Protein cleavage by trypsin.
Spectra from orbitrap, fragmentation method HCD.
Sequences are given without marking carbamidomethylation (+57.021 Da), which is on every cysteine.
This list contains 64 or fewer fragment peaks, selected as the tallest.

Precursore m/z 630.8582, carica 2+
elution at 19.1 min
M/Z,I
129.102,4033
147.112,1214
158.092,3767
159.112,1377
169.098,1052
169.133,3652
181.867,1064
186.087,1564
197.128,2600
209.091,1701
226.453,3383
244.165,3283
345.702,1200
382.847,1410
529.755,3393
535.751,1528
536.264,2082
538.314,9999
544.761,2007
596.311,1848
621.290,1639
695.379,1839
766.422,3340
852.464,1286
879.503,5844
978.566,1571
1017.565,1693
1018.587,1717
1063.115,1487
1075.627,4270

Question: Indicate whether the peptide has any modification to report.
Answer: None to report.

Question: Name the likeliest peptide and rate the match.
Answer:
1) NAPVLAVHTGPGK [0.99]

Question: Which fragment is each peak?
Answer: y11++ (538.314), y9 (879.503), y11 (1075.627), y1-H2O (129.102), a2 (158.092), internal-PV-CO (169.133), y8 (766.422), internal-PV (197.128), y6 (596.311), y7 (695.379), y10 (978.566), b2 (186.087), y1 (147.112), internal-AP (169.098)

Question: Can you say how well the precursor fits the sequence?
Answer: Expected m/z 630.8566; deviation +2.6 ppm.

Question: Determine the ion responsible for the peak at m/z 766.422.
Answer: The identity of the m/z 766.422 peak is y8: the last 8 residues (AVHTGPGK), charge 1+.

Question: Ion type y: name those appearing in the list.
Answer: y1, y6, y7, y8, y9, y10 and y11.